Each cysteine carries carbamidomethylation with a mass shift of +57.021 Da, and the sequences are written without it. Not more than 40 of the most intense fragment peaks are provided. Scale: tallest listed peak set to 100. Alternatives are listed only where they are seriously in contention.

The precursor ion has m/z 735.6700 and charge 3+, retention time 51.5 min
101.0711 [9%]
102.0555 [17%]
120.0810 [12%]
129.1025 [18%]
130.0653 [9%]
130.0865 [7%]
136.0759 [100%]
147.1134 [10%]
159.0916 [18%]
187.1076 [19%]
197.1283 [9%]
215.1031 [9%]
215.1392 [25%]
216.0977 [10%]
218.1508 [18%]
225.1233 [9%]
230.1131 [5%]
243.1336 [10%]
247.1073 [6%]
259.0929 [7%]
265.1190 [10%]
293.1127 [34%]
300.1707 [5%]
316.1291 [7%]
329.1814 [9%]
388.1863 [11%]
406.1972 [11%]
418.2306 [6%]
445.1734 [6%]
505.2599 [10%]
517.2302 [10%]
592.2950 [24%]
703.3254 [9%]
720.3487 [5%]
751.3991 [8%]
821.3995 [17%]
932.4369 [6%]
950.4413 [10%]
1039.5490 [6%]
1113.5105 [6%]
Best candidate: ELYELWEEYETQSSAEAK (0.99)
Formula: C98H141N21O37
Mass error: +3.8 ppm
Explained intensity: 86%
Source protein: 5'-deoxynucleotidase HDDC2 (HDDC2, Q7Z4H3)
Species: Homo sapiens
Order taken from the database: E1-L2, E4-E8, A15-E16
Fragment ions:
101.0711 [9%] (immonium Q)
102.0555 [17%] (a1)
120.0810 [12%] (unassigned)
129.1025 [18%] (y1-H2O)
130.0653 [9%] (unassigned)
130.0865 [7%] (y1-NH3)
136.0759 [100%] (immonium Y)
147.1134 [10%] (y1)
159.0916 [18%] (immonium W)
187.1076 [19%] (unassigned)
197.1283 [9%] (unassigned)
215.1031 [9%] (unassigned)
215.1392 [25%] (a2)
216.0977 [10%] (internal QS)
218.1508 [18%] (y2)
225.1233 [9%] (b2-H2O)
230.1131 [5%] (internal TQ)
243.1336 [10%] (b2)
247.1073 [6%] (unassigned)
259.0929 [7%] (internal EE)
265.1190 [10%] (internal YE-CO)
293.1127 [34%] (internal YE)
300.1707 [5%] (internal LW)
316.1291 [7%] (internal WE)
329.1814 [9%] (y3-H2O)
388.1863 [11%] (b3-H2O)
406.1972 [11%] (b3)
418.2306 [6%] (y4)
445.1734 [6%] (internal WEE)
505.2599 [10%] (y5)
517.2302 [10%] (b4-H2O)
592.2950 [24%] (y6)
703.3254 [9%] (y7-NH3)
720.3487 [5%] (y7)
751.3991 [8%] (unassigned)
821.3995 [17%] (y8)
932.4369 [6%] (y9-H2O)
950.4413 [10%] (y9)
1039.5490 [6%] (unassigned)
1113.5105 [6%] (y10)

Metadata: Organism of origin: Homo sapiens. Experimental condition: material: ejaculated spermatozoa. Proteolysis was carried out with trypsin. Precursors were fragmented using HCD.